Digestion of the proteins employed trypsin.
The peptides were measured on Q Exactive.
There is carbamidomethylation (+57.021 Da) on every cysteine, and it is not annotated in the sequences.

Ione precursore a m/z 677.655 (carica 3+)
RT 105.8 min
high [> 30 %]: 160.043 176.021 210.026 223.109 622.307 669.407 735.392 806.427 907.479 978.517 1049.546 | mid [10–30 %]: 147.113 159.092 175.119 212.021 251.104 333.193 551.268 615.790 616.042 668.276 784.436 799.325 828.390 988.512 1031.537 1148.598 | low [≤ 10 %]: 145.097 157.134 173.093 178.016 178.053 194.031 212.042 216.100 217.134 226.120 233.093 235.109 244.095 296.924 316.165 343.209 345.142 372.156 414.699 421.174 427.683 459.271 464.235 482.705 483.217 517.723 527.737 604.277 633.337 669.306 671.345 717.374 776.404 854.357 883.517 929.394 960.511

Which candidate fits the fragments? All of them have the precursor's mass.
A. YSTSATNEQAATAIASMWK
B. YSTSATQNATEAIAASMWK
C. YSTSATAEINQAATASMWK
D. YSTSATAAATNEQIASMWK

Best fit: A

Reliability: confident
Ion assignments: internal-AT-CO (145.097) | y1 (147.113) | imm. W (159.092) | internal-AT (173.093) | internal-TN (216.100) | a2 (223.109) | b2-H2O (233.093) | internal-NE (244.095) | b2 (251.104) | y2-NH3 (316.165) | y2 (333.193) | internal-TNE (345.142) | internal-NEQ (372.156) | b4-H2O (421.174) | y3 (464.235) | y4 (551.268) | y5 (622.307) | y6-H2O (717.374) | y6 (735.392) | y7 (806.427) | b8 (854.357) | y8 (907.479) | y9-H2O (960.511) | y9 (978.517) | y10-H2O (1031.537) | y10 (1049.546)